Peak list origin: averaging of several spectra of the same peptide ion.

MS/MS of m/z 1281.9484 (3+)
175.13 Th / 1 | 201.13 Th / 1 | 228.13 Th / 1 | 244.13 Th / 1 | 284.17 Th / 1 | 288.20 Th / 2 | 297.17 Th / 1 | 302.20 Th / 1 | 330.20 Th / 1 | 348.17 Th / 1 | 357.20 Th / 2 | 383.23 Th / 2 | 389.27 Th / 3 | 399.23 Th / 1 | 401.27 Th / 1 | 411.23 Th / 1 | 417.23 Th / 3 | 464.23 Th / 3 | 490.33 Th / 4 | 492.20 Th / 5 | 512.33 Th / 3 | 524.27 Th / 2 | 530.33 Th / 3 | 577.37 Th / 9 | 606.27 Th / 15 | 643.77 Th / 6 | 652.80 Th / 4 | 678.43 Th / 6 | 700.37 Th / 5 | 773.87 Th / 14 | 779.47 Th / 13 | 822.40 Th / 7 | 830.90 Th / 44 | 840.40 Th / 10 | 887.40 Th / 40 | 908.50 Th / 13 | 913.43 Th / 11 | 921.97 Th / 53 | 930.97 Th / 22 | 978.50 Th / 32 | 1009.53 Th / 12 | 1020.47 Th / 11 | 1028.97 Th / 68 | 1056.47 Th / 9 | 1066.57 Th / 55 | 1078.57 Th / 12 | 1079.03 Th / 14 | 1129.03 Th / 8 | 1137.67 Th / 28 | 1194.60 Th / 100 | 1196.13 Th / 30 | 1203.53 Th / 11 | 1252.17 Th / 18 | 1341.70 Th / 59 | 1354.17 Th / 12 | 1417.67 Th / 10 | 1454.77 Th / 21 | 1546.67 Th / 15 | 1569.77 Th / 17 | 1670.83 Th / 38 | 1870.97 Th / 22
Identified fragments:
175.13	y1
288.20	y2
389.27	y3
490.33	y4
577.37	y5
678.43	y6
779.47	y7
908.50	y8
1009.53	y9
1066.57	y10
1137.67	y11
1194.60	y12
1341.70	y13
1454.77	y14
1569.77	y15
1670.83	y16
1870.97	y18
492.20	b4
606.27	b5
840.40	b7
1056.47	b9
1203.53	b10
652.80	b11²⁺
1417.67	b12
1546.67	b13
773.87	b13²⁺
830.90	b14²⁺
887.40	b15²⁺
930.97	b16²⁺
1252.17	b22²⁺
1354.17	b24²⁺
822.40	b7-H2O
643.77	b11-H2O²⁺
700.37	b12-H2O²⁺
921.97	b16-H2O²⁺
978.50	b17-H2O²⁺
1028.97	b18-H2O²⁺
1078.57	b19-H2O²⁺
1129.03	b20-H2O²⁺
Proposed peptides:
#1 Q[Gln->pyro-Glu]ENHNPHSEFTLENLSITVTDLFGAGTETTSTTLR, almost certain
PTMs: cyclisation to pyroglutamate on Q1 | Formula: C165H255N45O61 | Calculated monoisotopic mass: 3842.8235 Da

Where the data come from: This sample is of Rattus norvegicus origin. Dissociation method: CID. Fragments were measured at unit resolution, so match them within 0.5 m/z.